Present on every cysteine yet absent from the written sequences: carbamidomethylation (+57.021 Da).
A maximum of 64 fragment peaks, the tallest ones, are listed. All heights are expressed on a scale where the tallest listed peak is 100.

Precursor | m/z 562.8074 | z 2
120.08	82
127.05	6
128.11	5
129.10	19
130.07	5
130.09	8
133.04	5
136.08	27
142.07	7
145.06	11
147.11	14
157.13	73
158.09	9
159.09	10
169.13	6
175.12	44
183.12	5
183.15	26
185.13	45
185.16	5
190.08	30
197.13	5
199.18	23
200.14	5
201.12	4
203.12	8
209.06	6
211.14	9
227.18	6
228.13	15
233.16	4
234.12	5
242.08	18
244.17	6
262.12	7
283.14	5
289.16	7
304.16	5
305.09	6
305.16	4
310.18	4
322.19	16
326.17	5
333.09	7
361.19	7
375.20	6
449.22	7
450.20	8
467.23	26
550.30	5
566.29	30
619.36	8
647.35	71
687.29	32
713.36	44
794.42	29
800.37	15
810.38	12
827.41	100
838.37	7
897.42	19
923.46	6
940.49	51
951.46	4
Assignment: ALINFVYER
Assignment confidence: firm
Also possible: none in contention
Elemental formula: C53H81N13O14 | Calculated monoisotopic mass: 1123.6026 Da | Matched intensity: 58% | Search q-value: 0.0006 | Order not fixed by the main ion series: A1-L2
Peak annotations:
120.08: imm(F)
136.08: imm(Y)
157.13: a2+
158.09: y1-NH3+
175.12: y1+
185.13: b2+
199.18: int. LI-CO
200.14: int. IN-CO
227.18: int. LI
228.13: int. IN
234.12: int. NF-CO
262.12: int. NF
304.16: y2+
361.19: int. NFV
375.20: int. INF
449.22: y3-H2O+
450.20: y3-NH3+
467.23: y3+
566.29: y4+
713.36: y5+
810.38: y6-NH3+
827.41: y6+
923.46: y7-NH3+
940.49: y7+

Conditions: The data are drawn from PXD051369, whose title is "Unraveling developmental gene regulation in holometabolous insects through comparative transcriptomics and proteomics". The sample analysed here came from Bombyx mori. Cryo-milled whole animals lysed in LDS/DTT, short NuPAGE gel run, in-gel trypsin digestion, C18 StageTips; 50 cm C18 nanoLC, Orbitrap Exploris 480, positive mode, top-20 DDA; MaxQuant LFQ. Conditions of this sample: material: whole animal; time: pupa, day 3 post-pupation; stage: pupa. Cleavage enzyme: trypsin. Fragment spectra were generated by HCD and measured on Orbitrap Exploris 480.